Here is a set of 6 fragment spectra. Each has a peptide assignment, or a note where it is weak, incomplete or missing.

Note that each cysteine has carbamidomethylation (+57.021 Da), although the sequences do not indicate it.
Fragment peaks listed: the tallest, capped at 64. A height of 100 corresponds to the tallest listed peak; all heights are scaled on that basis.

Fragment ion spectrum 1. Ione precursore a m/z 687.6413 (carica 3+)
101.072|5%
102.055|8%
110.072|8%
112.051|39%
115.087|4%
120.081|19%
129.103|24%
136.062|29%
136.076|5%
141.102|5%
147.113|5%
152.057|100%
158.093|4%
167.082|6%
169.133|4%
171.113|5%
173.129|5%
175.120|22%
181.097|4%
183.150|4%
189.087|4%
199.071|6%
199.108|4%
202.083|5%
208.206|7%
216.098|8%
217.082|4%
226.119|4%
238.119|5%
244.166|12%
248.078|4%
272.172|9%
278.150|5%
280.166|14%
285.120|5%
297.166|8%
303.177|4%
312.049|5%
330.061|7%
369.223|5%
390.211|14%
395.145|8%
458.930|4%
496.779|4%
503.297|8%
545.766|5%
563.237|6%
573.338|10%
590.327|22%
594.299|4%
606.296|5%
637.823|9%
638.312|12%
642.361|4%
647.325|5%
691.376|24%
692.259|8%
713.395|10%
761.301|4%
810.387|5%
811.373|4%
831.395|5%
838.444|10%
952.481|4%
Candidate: ARS[Phospho]PAESENSNFTSISQR
Match probability: 99%
Elemental formula: C80H130N27O35P | Monoisotopic mass: 2059.8960 Da | Mass error: +2.9 ppm | Bond coverage: 10 of 17
Annotation:
101.072|5% <Q immonium>
102.055|8% <E immonium>
110.072|8% <?>
112.051|39% <?>
115.087|4% <?>
120.081|19% <F immonium>
129.103|24% <?>
136.062|29% <?>
136.076|5% <?>
141.102|5% <?>
147.113|5% <?>
152.057|100% <?>
158.093|4% <y1-NH3>
167.082|6% <?>
169.133|4% <?>
171.113|5% <?>
173.129|5% <?>
175.120|22% <y1>
181.097|4% <?>
183.150|4% <?>
189.087|4% <?>
199.071|6% <?>
199.108|4% <?>
202.083|5% <?>
208.206|7% <?>
216.098|8% <?>
217.082|4% <?>
226.119|4% <?>
238.119|5% <?>
244.166|12% <?>
248.078|4% <?>
272.172|9% <?>
278.150|5% <?>
280.166|14% <?>
285.120|5% <?>
297.166|8% <b3-H3PO4>
303.177|4% <y2>
312.049|5% <?>
330.061|7% <?>
369.223|5% <?>
390.211|14% <y3>
395.145|8% <b3>
458.930|4% <?>
496.779|4% <?>
503.297|8% <y4>
545.766|5% <?>
563.237|6% <b5>
573.338|10% <?>
590.327|22% <y5>
594.299|4% <b6-H3PO4>
606.296|5% <?>
637.823|9% <?>
638.312|12% <?>
642.361|4% <?>
647.325|5% <?>
691.376|24% <y6>
692.259|8% <?>
713.395|10% <?>
761.301|4% <b7-H2O>
810.387|5% <?>
811.373|4% <?>
831.395|5% <?>
838.444|10% <y7>
952.481|4% <y8>

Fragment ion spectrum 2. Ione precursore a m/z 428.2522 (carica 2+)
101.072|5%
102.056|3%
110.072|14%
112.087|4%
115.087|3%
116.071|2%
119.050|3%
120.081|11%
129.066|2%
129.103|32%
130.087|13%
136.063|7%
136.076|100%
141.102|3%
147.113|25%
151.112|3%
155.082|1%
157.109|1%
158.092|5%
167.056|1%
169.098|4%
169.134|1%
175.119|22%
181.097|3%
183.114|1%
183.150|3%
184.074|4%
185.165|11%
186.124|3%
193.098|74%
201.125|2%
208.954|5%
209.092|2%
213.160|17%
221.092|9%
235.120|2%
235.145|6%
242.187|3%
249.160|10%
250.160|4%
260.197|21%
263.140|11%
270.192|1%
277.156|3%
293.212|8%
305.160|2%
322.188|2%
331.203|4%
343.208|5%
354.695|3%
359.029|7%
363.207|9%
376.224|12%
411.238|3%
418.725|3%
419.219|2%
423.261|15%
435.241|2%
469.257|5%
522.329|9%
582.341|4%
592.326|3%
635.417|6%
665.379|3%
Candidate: GYLVYLK
Match probability: 99%
Elemental formula: C43H66N8O10 | Monoisotopic mass: 854.4902 Da | Mass error: -0.4 ppm | Bond coverage: 5 of 6
Annotation:
101.072|5% <?>
102.056|3% <?>
110.072|14% <?>
112.087|4% <?>
115.087|3% <?>
116.071|2% <?>
119.050|3% <?>
120.081|11% <?>
129.066|2% <?>
129.103|32% <y1-H2O>
130.087|13% <y1-NH3>
136.063|7% <?>
136.076|100% <Y immonium>
141.102|3% <?>
147.113|25% <y1>
151.112|3% <?>
155.082|1% <?>
157.109|1% <?>
158.092|5% <?>
167.056|1% <?>
169.098|4% <?>
169.134|1% <?>
175.119|22% <?>
181.097|3% <?>
183.114|1% <?>
183.150|3% <?>
184.074|4% <?>
185.165|11% <LV-CO internal>
186.124|3% <?>
193.098|74% <a2>
201.125|2% <?>
208.954|5% <?>
209.092|2% <?>
213.160|17% <LV internal>
221.092|9% <b2>
235.120|2% <?>
235.145|6% <VY-CO internal>
242.187|3% <y2-H2O>
249.160|10% <YL-CO internal>
250.160|4% <?>
260.197|21% <y2>
263.140|11% <VY internal>
270.192|1% <?>
277.156|3% <YL internal>
293.212|8% <?>
305.160|2% <?>
322.188|2% <?>
331.203|4% <?>
343.208|5% <?>
354.695|3% <?>
359.029|7% <?>
363.207|9% <?>
376.224|12% <YLV internal>
411.238|3% <?>
418.725|3% <?>
419.219|2% <?>
423.261|15% <y3>
435.241|2% <?>
469.257|5% <?>
522.329|9% <y4>
582.341|4% <?>
592.326|3% <?>
635.417|6% <y5>
665.379|3% <?>

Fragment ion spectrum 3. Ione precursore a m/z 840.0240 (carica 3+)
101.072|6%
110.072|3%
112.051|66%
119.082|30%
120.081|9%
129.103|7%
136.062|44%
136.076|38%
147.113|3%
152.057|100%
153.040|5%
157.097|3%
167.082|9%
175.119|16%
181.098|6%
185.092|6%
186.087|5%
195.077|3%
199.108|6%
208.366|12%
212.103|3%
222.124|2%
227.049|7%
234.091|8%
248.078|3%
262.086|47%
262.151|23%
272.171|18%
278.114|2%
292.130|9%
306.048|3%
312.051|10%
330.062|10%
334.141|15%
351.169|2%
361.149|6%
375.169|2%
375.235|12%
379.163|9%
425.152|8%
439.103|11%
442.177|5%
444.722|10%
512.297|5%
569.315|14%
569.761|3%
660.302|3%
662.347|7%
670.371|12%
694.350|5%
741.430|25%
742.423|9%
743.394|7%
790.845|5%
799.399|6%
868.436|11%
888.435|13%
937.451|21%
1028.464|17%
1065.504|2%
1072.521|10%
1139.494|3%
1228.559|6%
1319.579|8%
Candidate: ANTSLDM[Oxidation]ASSTS[Phospho]PSPSPESTTTPR
Match probability: 30%
Runners-up: ANTSLDM[Oxidation]ASSTSPS[Phospho]PSPESTTTPR - 30%; ANTS[Phospho]LDM[Oxidation]ASSTSPSPSPESTTTPR - 10%; ANT[Phospho]SLDM[Oxidation]ASSTSPSPSPESTTTPR - 10%
These differ only in where the modification sits.
Annotation for the leading candidate:
101.072|6% <?>
110.072|3% <?>
112.051|66% <?>
119.082|30% <?>
120.081|9% <?>
129.103|7% <?>
136.062|44% <?>
136.076|38% <?>
147.113|3% <?>
152.057|100% <?>
153.040|5% <?>
157.097|3% <?>
167.082|9% <?>
175.119|16% <y1>
181.098|6% <?>
185.092|6% <?>
186.087|5% <b2>
195.077|3% <?>
199.108|6% <?>
208.366|12% <?>
212.103|3% <?>
222.124|2% <?>
227.049|7% <?>
234.091|8% <?>
248.078|3% <?>
262.086|47% <?>
262.151|23% <?>
272.171|18% <y2>
278.114|2% <?>
292.130|9% <?>
306.048|3% <?>
312.051|10% <?>
330.062|10% <?>
334.141|15% <?>
351.169|2% <?>
361.149|6% <?>
375.169|2% <?>
375.235|12% <?>
379.163|9% <?>
425.152|8% <?>
439.103|11% <?>
442.177|5% <?>
444.722|10% <y8++>
512.297|5% <?>
569.315|14% <?>
569.761|3% <?>
660.302|3% <?>
662.347|7% <y6>
670.371|12% <?>
694.350|5% <?>
741.430|25% <?>
742.423|9% <?>
743.394|7% <?>
790.845|5% <?>
799.399|6% <?>
868.436|11% <?>
888.435|13% <y8>
937.451|21% <?>
1028.464|17% <?>
1065.504|2% <?>
1072.521|10% <y10>
1139.494|3% <?>
1228.559|6% <?>
1319.579|8% <?>

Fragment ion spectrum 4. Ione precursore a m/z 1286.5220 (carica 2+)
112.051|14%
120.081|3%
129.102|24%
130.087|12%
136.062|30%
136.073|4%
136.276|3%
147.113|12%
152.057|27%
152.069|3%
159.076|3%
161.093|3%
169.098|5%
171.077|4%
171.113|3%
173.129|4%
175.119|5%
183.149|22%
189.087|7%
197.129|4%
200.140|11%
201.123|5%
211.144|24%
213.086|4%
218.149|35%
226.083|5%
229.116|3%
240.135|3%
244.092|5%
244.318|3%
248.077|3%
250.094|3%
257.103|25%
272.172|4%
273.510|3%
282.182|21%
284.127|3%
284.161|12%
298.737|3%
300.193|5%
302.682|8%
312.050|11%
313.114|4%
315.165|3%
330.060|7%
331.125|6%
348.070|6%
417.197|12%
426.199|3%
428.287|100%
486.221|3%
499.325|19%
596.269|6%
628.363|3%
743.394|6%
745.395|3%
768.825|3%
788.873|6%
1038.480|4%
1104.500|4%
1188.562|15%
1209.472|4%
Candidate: TSIDQSINYKDDS[Phospho]S[Phospho]DDEAPLAK
Match probability: 50%
Runners-up: TSIDQS[Phospho]INYKDDS[Phospho]SDDEAPLAK - 20%; TSIDQS[Phospho]INYKDDSS[Phospho]DDEAPLAK - 10%; TSIDQSINY[Phospho]KDDS[Phospho]SDDEAPLAK - 5%
These differ only in where the modification sits.
Annotation for the leading candidate:
112.051|14% <?>
120.081|3% <?>
129.102|24% <y1-H2O>
130.087|12% <y1-NH3>
136.062|30% <?>
136.073|4% <?>
136.276|3% <?>
147.113|12% <y1>
152.057|27% <?>
152.069|3% <?>
159.076|3% <?>
161.093|3% <a2>
169.098|5% <?>
171.077|4% <b2-H2O>
171.113|3% <?>
173.129|4% <?>
175.119|5% <?>
183.149|22% <?>
189.087|7% <b2>
197.129|4% <?>
200.140|11% <y2-H2O>
201.123|5% <y2-NH3>
211.144|24% <?>
213.086|4% <?>
218.149|35% <y2>
226.083|5% <?>
229.116|3% <?>
240.135|3% <?>
244.092|5% <?>
244.318|3% <?>
248.077|3% <?>
250.094|3% <?>
257.103|25% <?>
272.172|4% <?>
273.510|3% <?>
282.182|21% <APL internal>
284.127|3% <?>
284.161|12% <b3-H2O>
298.737|3% <?>
300.193|5% <?>
302.682|8% <?>
312.050|11% <?>
313.114|4% <DQS-H2O internal>
315.165|3% <SIN internal>
330.060|7% <?>
331.125|6% <DQS internal>
348.070|6% <?>
417.197|12% <b4>
426.199|3% <?>
428.287|100% <y4>
486.221|3% <?>
499.325|19% <y5>
596.269|6% <?>
628.363|3% <y6>
743.394|6% <y7>
745.395|3% <?>
768.825|3% <?>
788.873|6% <?>
1038.480|4% <?>
1104.500|4% <?>
1188.562|15% <?>
1209.472|4% <y11-H3PO4>

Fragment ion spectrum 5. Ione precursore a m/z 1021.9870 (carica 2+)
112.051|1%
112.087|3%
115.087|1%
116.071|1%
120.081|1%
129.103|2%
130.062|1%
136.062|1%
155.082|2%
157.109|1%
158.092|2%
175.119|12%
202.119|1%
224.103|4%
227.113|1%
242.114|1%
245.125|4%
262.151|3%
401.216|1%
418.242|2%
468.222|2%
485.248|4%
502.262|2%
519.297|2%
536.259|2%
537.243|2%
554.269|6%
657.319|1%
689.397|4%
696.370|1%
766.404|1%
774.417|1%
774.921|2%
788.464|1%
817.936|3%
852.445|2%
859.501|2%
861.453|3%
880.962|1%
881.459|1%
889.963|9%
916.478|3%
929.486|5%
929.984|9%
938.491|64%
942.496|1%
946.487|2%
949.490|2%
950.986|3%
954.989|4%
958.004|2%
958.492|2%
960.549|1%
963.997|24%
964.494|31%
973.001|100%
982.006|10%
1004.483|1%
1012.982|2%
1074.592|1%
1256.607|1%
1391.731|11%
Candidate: S[Phospho]PGSSRPGYNTAVGLTGVSR
Match probability: 90%
Runners-up: SPGS[Phospho]SRPGYNTAVGLTGVSR - 10%
These differ only in where the modification sits.
Elemental formula: C82H136N27O32P | Monoisotopic mass: 2041.9582 Da | Mass error: +0.6 ppm | Bond coverage: 14 of 19
Annotation for the leading candidate:
112.051|1% <?>
112.087|3% <R-NH3 immonium>
115.087|1% <?>
116.071|1% <?>
120.081|1% <?>
129.103|2% <?>
130.062|1% <?>
136.062|1% <?>
155.082|2% <PG internal>
157.109|1% <y1-H2O>
158.092|2% <y1-NH3>
175.119|12% <y1>
202.119|1% <?>
224.103|4% <b3-H3PO4>
227.113|1% <?>
242.114|1% <PGS internal>
245.125|4% <y2-NH3>
262.151|3% <y2>
401.216|1% <y4-NH3>
418.242|2% <y4>
468.222|2% <?>
485.248|4% <PGSSR internal>
502.262|2% <y5-NH3>
519.297|2% <?>
536.259|2% <?>
537.243|2% <?>
554.269|6% <b6-H3PO4>
657.319|1% <b14-H3PO4++>
689.397|4% <y7>
696.370|1% <y14++>
766.404|1% <?>
774.417|1% <y15++>
774.921|2% <y15++ M+1>
788.464|1% <y8>
817.936|3% <y16++>
852.445|2% <y17-H2O++>
859.501|2% <y9>
861.453|3% <y17++>
880.962|1% <y18-H2O++>
881.459|1% <y18-H2O++ M+1>
889.963|9% <y18++>
916.478|3% <?>
929.486|5% <y19-H2O++>
929.984|9% <y19-NH3++>
938.491|64% <y19++>
942.496|1% <?>
946.487|2% <?>
949.490|2% <?>
950.986|3% <?>
954.989|4% <?>
958.004|2% <?>
958.492|2% <?>
960.549|1% <y10>
963.997|24% <?>
964.494|31% <?>
973.001|100% <precursor-H3PO4++>
982.006|10% <?>
1004.483|1% <?>
1012.982|2% <precursor-H2O++>
1074.592|1% <y11>
1256.607|1% <b13-H3PO4>
1391.731|11% <y14>

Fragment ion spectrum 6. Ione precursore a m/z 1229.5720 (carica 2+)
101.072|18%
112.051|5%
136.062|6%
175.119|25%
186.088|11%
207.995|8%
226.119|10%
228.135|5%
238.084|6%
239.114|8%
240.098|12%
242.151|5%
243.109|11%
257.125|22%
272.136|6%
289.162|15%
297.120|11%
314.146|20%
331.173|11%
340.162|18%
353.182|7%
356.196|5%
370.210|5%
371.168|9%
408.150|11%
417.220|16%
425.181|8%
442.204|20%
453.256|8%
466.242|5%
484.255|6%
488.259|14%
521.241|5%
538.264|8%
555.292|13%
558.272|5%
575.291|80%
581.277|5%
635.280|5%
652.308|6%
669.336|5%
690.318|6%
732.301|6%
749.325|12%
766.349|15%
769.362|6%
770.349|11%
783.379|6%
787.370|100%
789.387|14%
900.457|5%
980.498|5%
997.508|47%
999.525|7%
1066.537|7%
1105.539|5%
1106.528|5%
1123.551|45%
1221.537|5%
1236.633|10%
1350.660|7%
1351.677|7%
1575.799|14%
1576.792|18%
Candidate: QQLQAQYGGLDALGQLGSGGSSS[Phospho]R
Match probability: 30%
Runners-up: QQLQAQYGGLDALGQLGSGGSS[Phospho]SR - 20%
These differ only in where the modification sits.
Annotation for the leading candidate:
101.072|18% <a1>
112.051|5% <?>
136.062|6% <?>
175.119|25% <y1>
186.088|11% <?>
207.995|8% <?>
226.119|10% <?>
228.135|5% <?>
238.084|6% <?>
239.114|8% <b2-H2O>
240.098|12% <b2-NH3>
242.151|5% <?>
243.109|11% <?>
257.125|22% <b2>
272.136|6% <?>
289.162|15% <?>
297.120|11% <?>
314.146|20% <?>
331.173|11% <y3-H3PO4>
340.162|18% <?>
353.182|7% <b3-NH3>
356.196|5% <?>
370.210|5% <b3>
371.168|9% <?>
408.150|11% <?>
417.220|16% <?>
425.181|8% <?>
442.204|20% <?>
453.256|8% <?>
466.242|5% <?>
484.255|6% <?>
488.259|14% <?>
521.241|5% <?>
538.264|8% <?>
555.292|13% <?>
558.272|5% <?>
575.291|80% <?>
581.277|5% <?>
635.280|5% <?>
652.308|6% <?>
669.336|5% <?>
690.318|6% <?>
732.301|6% <?>
749.325|12% <?>
766.349|15% <?>
769.362|6% <?>
770.349|11% <?>
783.379|6% <?>
787.370|100% <?>
789.387|14% <y9-H3PO4>
900.457|5% <?>
980.498|5% <?>
997.508|47% <?>
999.525|7% <?>
1066.537|7% <?>
1105.539|5% <?>
1106.528|5% <?>
1123.551|45% <?>
1221.537|5% <?>
1236.633|10% <?>
1350.660|7% <?>
1351.677|7% <?>
1575.799|14% <?>
1576.792|18% <?>

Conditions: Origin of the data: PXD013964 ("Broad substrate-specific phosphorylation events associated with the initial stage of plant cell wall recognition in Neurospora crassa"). Taxonomy: Neurospora crassa. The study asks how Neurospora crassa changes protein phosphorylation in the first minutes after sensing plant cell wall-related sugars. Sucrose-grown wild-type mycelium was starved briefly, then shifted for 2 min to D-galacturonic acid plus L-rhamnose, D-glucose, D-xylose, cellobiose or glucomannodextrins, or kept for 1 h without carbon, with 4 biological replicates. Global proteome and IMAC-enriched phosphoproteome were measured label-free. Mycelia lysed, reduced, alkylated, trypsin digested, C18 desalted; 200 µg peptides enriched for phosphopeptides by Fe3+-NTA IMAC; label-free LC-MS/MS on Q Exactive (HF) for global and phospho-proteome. The protein sample was treated with trypsin for digestion.